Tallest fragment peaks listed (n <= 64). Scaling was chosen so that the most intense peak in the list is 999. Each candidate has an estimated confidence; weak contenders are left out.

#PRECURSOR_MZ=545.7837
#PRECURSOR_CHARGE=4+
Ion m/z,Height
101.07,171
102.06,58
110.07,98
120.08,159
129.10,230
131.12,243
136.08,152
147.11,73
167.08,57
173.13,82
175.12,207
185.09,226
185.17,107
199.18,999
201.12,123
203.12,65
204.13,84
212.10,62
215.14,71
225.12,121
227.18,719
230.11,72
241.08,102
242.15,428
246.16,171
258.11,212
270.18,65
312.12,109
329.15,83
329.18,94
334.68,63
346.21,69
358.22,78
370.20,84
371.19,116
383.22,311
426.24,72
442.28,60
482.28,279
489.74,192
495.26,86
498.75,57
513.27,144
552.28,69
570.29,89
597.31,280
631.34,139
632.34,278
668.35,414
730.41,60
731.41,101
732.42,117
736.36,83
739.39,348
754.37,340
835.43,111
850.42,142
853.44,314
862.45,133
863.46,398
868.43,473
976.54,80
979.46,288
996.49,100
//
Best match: TMVQSPSGVILQEAAD[Carbamidomethyl]IHAR (confidence 35%); else something else (confidence 65%)
Assigned peaks: {"immonium Q": 101.07, "immonium E": 102.06, "immonium H": 110.07, "y1+": 175.12, "y2+": 246.16, "y5++": 334.68, "y6++": 370.20, "y3+": 383.22, "y5+": 668.35, "y6+": 739.39}

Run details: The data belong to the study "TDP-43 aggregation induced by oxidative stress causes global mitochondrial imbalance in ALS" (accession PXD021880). The sample is from Mus musculus. The digesting enzyme was trypsin. Acquired on Q Exactive HF. The software merged each recognised isotope cluster into one peak at charge 1.